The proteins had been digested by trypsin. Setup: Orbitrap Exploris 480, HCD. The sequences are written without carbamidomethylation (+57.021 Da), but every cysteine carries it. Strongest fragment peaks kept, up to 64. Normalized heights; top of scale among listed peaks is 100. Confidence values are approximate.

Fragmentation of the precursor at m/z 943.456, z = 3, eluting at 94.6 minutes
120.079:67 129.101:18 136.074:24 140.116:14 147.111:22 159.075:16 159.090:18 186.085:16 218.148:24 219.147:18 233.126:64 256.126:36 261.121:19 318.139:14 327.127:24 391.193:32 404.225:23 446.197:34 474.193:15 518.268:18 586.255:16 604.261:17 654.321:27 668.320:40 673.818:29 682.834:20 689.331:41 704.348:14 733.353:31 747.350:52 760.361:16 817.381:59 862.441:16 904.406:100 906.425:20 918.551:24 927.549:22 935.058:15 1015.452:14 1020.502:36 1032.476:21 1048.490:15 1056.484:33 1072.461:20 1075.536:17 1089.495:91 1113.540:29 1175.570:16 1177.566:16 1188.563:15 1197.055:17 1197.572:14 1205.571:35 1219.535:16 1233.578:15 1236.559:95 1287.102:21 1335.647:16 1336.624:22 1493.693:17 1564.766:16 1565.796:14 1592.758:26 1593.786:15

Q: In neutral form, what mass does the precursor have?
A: The neutral mass is 2827.346 Da, from (m/z − 1.00728) × 3.

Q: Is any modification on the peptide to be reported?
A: Negative.

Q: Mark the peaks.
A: 904.406 [y9] | 1236.559 [y12] | 1089.495 [y11] | 120.079 [imm. F] | 233.126 [int(PY-CO)] | 817.381 [y8] | 747.350 [b13^2+] | 689.331 [y6] | 668.320 [y13^2+] | 256.126 [b3] | 1020.502 [b9] | 1205.571 [y22^2+] | 446.197 [int(PYGQ)] | 1056.484 [y19^2+] | 673.818 [b12^2+] | 1592.758 [b14] | 327.127 [int(PDN)] | 218.148 [y2] | 136.074 [imm. Y] | 404.225 [y3] | 147.111 [y1] | 1287.102 [y23^2+] | 1032.476 [y10] | 1072.461 [y11-NH3] | 261.121 [int(PY)] | 159.090 [imm. W] | 518.268 [y4] | 129.101 [y1-H2O] | 1493.693 [b13] | 1197.055 [y22-NH3^2+] | 604.261 [b6] | 1564.766 [a14] | 1335.647 [y13] | 186.085 [int(GQ)] | 1219.535 [y12-NH3] | 760.361 [y7] | 586.255 [b6-H2O] | 159.075 [b2] | 474.193 [int(PDNF)] | 318.139 [int(GPY)] | 1015.452 [y10-NH3]

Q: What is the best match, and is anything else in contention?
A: TGPYGQIFRPDNFVFGQSGAGNNWAK 0.99

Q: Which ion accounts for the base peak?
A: For m/z 904.406, the assignment is y9: the last 9 residues (SGAGNNWAK), charge 1+.

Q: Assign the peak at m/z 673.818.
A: The annotation at m/z 673.818 is b12^2+, which stands for the first 12 residues (TGPYGQIFRPDN), charge 2+.